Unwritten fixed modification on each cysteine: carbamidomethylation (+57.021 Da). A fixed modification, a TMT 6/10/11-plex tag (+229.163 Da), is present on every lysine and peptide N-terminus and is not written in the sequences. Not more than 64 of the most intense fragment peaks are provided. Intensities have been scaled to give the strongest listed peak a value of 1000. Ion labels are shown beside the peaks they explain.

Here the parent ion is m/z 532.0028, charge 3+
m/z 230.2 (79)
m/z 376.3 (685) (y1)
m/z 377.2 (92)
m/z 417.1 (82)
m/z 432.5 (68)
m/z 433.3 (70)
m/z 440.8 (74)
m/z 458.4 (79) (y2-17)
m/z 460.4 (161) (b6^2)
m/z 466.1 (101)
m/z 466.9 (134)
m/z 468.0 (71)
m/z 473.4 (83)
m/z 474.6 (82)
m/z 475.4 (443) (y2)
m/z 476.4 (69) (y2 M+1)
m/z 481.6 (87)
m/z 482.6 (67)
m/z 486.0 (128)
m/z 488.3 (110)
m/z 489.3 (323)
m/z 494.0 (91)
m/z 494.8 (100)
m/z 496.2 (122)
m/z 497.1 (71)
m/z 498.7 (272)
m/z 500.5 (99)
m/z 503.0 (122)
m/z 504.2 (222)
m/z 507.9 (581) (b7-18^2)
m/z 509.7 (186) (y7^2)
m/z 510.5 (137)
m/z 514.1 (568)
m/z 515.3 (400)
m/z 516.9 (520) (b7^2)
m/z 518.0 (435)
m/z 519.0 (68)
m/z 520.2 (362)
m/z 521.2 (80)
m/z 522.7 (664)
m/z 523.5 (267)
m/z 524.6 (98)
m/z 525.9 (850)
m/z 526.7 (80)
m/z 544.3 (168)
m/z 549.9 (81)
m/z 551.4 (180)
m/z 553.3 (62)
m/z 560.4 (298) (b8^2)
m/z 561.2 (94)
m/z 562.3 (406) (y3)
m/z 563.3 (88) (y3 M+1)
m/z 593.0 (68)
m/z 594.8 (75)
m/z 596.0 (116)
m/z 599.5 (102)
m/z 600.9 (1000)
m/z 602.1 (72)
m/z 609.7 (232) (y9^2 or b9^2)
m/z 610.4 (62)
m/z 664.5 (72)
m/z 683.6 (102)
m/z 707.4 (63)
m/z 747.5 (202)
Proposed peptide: FSLLQTLSVK (very high)
Precursor mass error: -2.6 ppm
Share of listed intensity explained: 29%
Backbone bonds with an ion: 5 of 9
Taxon: Rattus norvegicus
Measured neutral mass: 1592.987 Da

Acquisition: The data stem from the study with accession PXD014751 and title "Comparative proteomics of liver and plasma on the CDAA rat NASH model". Species: Rattus norvegicus. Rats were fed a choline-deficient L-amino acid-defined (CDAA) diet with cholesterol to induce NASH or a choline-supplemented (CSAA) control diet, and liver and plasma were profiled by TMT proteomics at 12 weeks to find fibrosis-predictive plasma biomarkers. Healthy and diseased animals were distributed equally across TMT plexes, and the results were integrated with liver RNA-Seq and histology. Proteins were subjected to digestion with trypsin. The spectra come from Orbitrap Fusion Lumos, and fragmentation was by CID. MS2 resolution: low (0.5 m/z tolerance).